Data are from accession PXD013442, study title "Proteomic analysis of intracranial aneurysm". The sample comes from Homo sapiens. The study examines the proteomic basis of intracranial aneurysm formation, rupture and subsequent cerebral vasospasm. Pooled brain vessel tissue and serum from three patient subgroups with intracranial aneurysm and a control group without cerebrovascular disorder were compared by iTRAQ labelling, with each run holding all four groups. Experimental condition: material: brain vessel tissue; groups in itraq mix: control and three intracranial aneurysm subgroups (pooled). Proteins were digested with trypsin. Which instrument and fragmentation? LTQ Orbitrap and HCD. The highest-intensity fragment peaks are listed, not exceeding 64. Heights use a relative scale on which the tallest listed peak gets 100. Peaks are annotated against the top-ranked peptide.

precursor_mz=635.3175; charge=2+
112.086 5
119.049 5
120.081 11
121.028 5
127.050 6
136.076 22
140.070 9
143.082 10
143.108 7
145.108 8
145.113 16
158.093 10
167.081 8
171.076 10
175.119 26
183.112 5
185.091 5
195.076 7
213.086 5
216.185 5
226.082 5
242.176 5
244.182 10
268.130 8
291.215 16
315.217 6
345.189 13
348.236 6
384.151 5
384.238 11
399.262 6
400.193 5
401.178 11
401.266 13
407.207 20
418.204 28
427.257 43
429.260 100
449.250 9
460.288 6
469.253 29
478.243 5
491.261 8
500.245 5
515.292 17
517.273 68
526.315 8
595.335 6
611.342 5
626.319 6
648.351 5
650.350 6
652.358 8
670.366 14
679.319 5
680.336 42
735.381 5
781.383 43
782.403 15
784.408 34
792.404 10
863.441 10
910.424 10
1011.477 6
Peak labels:
imm(R-NH3): 112.086
imm(F): 120.081
tag ion: 145.108
y1-NH3: 158.093
y1: 175.119
b2: 407.207
y4: 460.288
b3: 478.243
prec-H2O²⁺: 626.319
y6: 648.351
b6: 679.319
y7: 735.381
y8: 792.404
y9: 863.441
Sequences that fit:
1. (+144.10)-FDAGSGMATIR | 0.90
Elemental formula: C51[13C]3H88N15[15N]O17S | Calculated monoisotopic mass: 1268.6305 Da | Error: -7.9 ppm | Explained intensity: 15% | Bond coverage: 7 of 10 | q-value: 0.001 | Source protein: Basement membrane-specific heparan sulfate proteoglycan core protein (HSPG2, P98160) | Neutral mass: 1268.620 Da | Residues the ladder does not order: F1-D2, A8-I10